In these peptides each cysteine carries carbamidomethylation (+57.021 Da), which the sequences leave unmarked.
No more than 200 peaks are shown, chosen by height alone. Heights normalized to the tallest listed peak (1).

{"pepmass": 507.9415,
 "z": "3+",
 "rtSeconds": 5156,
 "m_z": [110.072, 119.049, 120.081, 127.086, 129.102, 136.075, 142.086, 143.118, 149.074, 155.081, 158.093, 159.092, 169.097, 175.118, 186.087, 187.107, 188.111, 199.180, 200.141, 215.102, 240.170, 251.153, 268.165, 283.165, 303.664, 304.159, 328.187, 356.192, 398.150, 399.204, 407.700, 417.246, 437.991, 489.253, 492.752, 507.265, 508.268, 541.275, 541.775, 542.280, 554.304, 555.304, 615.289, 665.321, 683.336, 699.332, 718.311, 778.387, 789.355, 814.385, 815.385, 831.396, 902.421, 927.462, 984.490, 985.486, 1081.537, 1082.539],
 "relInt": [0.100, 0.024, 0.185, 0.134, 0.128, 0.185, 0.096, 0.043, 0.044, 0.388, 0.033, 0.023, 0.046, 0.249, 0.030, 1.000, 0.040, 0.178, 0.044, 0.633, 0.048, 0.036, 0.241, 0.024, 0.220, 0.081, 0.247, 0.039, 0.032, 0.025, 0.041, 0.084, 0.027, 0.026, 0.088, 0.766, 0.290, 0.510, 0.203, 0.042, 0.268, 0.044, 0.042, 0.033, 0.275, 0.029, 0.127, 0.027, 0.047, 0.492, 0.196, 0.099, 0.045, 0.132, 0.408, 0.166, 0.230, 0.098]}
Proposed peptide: DVLIPGIMEHIER
Estimated confidence: very high
Modifications: none; Calculated monoisotopic mass: 1520.8021 Da; Precursor mass error: +0.4 ppm; Matched intensity: 69%; Source protein: Carbamoyl phosphate synthase large chain (carB, Q8DUP3); Observed mass: 1520.803 Da; Order not shown by the fragments: D1-V2
Ion assignments: 110.072 [immonium H] | 127.086 [internal-PG-CO] | 155.081 [internal-PG] | 158.093 [y1-NH3] | 175.118 [y1] | 187.107 [a2] | 188.111 [a2 13C] | 215.102 [b2] | 268.165 [internal-IPG] | 304.159 [y2] | 328.187 [b3] | 398.150 [internal-MEH] | 399.204 [internal-PGIM] | 407.700 [y6++] | 417.246 [y3] | 492.752 [y8++] | 541.275 [y9++] | 541.775 [y9++ 13C] | 542.280 [y9++ 13C2] | 554.304 [y4] | 555.304 [y4 13C] | 683.336 [y5] | 814.385 [y6] | 815.385 [y6 13C] | 927.462 [y7] | 984.490 [y8] | 985.486 [y8 13C] | 1081.537 [y9] | 1082.539 [y9 13C]

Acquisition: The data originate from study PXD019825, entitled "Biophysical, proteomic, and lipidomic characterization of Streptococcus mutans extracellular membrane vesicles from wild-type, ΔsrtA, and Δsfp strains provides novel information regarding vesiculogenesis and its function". The sample originates from Streptococcus mutans serotype C. Sample conditions: material: cytoplasmic membrane; medium: Terleckyj defined medium; genotype: wild type. The proteins were cleaved with trypsin. The data come from Q Exactive HF.